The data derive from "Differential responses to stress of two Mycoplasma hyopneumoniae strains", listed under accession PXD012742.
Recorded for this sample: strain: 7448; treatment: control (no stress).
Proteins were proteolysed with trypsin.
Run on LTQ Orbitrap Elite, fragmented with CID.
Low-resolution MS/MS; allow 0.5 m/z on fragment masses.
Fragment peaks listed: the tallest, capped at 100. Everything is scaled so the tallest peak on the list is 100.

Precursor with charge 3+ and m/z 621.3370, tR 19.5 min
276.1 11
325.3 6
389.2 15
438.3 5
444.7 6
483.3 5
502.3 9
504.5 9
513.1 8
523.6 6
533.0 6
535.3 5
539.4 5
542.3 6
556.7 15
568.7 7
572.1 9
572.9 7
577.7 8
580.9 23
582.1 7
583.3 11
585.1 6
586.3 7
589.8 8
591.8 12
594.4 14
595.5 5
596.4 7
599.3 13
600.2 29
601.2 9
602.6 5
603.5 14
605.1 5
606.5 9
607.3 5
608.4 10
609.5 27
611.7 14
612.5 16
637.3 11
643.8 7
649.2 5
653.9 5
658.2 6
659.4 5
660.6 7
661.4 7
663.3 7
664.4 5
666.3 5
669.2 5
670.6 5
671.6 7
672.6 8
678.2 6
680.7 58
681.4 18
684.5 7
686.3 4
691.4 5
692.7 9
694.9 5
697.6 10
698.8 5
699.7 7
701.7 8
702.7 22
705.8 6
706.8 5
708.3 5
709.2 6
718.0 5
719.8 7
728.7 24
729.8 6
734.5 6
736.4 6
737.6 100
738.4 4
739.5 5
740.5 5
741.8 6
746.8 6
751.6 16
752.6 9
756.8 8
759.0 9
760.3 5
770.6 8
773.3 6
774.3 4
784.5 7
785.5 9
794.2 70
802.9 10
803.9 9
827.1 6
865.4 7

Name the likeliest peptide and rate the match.
M(ox)KIISIGTNHAGTSFLR
How sure: near certain, 99%

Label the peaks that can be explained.
| m/z | ion |
|---|---|
| 276.1 | b2 |
| 389.2 | b3 |
| 504.5 | y4-H2O |
| 556.7 | b10²⁺ |
| 580.9 | y11²⁺ |
| 637.3 | y12²⁺ |
| 680.7 | y6 |
| 702.7 | b6 |
| 737.6 | y14²⁺ |
| 751.6 | y7 |
| 752.6 | y7 iso1 |
| 794.2 | y15²⁺ |

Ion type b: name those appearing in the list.
b2, b3, b6 and b10.